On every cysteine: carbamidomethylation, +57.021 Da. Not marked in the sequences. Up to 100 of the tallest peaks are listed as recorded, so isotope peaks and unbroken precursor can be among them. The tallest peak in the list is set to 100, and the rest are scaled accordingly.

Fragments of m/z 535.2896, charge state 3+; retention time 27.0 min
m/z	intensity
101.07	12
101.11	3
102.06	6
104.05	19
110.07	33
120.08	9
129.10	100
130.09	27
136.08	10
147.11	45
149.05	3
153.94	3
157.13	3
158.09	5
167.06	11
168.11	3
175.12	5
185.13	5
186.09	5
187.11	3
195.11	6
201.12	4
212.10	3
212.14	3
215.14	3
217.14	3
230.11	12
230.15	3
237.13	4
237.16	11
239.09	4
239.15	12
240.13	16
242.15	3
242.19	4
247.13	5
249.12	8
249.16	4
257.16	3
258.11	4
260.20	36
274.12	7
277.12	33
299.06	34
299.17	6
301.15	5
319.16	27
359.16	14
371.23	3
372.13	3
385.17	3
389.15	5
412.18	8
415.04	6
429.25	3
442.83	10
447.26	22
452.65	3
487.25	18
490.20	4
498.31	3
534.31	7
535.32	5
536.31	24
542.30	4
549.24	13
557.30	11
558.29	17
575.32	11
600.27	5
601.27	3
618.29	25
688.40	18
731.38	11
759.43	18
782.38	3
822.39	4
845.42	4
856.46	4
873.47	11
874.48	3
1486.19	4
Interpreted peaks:
ion	m/z
y1	147.11
y3	319.16
y4	447.26
y5	575.32
y6	688.40
y7	759.43
y8	873.47
b2	230.15
b4	487.25
b5	618.29
b6	731.38
b7	845.42
y1-H2O	129.10
y1-NH3	130.09
y3-H2O	301.15
y4-H2O	429.25
y5-H2O	557.30
y5-NH3	558.29
y8-NH3	856.46
b2-H2O	212.14
a1	101.11
int(INA)	299.17
int(TQE)	359.16
int(QEM)	389.15
int(TQEM)	490.20
Q immonium	101.07
E immonium	102.06
M immonium	104.05
y8 13C	874.48
Call: KTQEMINALQKGDK, secure, 99%
Modifications: none
Monoisotopic mass: 1602.8399 Da
Precursor error: +4.4 ppm
Bonds covered: 10 of 13
Protein: Sec translocon accessory complex subunit YajC (yajC, A0A0B7GY68)
Neutral mass: 1602.847 Da

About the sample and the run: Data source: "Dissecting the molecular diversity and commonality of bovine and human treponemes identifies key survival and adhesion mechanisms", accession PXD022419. The sample: material: cell pellet. Digestion: trypsin. Spectra were acquired on Q Exactive.